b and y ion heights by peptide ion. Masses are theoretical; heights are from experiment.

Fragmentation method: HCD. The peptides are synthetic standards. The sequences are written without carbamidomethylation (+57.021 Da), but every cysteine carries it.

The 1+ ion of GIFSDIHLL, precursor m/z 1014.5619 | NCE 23
382.245[34%] <y3+>
495.329[9%] <y4+>
520.240[3%] <b5+>
610.356[2%] <y5+>
633.324[7%] <b6+>
697.388[4%] <y6+>
770.383[49%] <b7+>
844.456[5%] <y7+>
883.467[100%] <b8+>

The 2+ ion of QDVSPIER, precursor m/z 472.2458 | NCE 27
175.119[13%] <y1+>
244.093[17%] <b2+>
257.653[27%] <y4++>
301.169[17%] <y5++>
304.162[7%] <y2+>
343.161[8%] <b3+>
417.246[7%] <y3+>
514.298[100%] <y4+>
601.330[64%] <y5+>
700.399[35%] <y6+>
815.426[14%] <y7+>

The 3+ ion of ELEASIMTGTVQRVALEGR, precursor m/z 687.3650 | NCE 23
175.119[4%] <y1+>
243.134[16%] <b2+>
372.177[7%] <b3+>
443.214[2%] <b4+>
514.304[2%] <y9++>
545.304[2%] <y5+>
564.828[3%] <y10++>
593.339[27%] <y11++>
643.330[3%] <b6+>
643.862[38%] <y12++>
644.373[19%] <y6+>
709.383[100%] <y13++>
765.925[48%] <y14++>
809.441[59%] <y15++>
844.959[46%] <y16++>
909.481[50%] <y17++>

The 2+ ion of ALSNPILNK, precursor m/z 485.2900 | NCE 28
147.113[68%] <y1+>
185.128[100%] <b2+>
244.166[4%] <y4++>
261.156[40%] <y2+>
272.160[13%] <b3+>
292.692[10%] <y5++>
374.240[24%] <y3+>
487.324[5%] <y4+>
584.377[70%] <y5+>
698.420[18%] <y6+>
785.452[56%] <y7+>

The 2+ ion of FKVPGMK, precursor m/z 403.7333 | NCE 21
147.113[8%] <y1+>
276.171[38%] <b2+>
278.153[2%] <y2+>
330.199[15%] <y6++>
335.175[3%] <y3+>
375.239[22%] <b3+>
432.228[57%] <y4+>
472.292[1%] <b4+>
529.313[1%] <b5+>
531.296[100%] <y5+>
659.391[14%] <y6+>
660.354[8%] <b6+>

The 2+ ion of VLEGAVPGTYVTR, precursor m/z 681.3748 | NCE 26
175.119[1%] <y1+>
213.160[13%] <b2+>
276.167[1%] <y2+>
342.202[4%] <b3+>
375.235[1%] <y3+>
397.214[4%] <y7++>
399.224[1%] <b4+>
446.748[1%] <y8++>
470.261[19%] <b5+>
538.298[1%] <y4+>
569.329[15%] <b6+>
575.299[2%] <y11++>
631.841[1%] <y12++>
639.346[1%] <y5+>
666.382[1%] <b7+>
696.367[2%] <y6+>
793.420[100%] <y7+>
824.451[1%] <b9+>
892.489[12%] <y8+>
963.526[3%] <y9+>
987.515[1%] <b10+>
1020.547[12%] <y10+>
1149.590[12%] <y11+>
1262.674[1%] <y12+>

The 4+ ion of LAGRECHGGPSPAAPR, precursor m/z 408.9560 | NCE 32
175.119[46%] <y1+>
185.128[8%] <b2+>
256.153[27%] <y5++>
272.172[50%] <y2+>
313.480[10%] <b9+++>
343.209[79%] <y3+>
412.695[12%] <b7++>
414.246[100%] <y4+>
441.206[44%] <b8++>
469.717[90%] <b9++>
511.299[45%] <y5+>
518.243[9%] <b10++>
553.762[14%] <y11++>
561.759[62%] <b11++>
645.804[11%] <b13++>
938.426[14%] <b9+>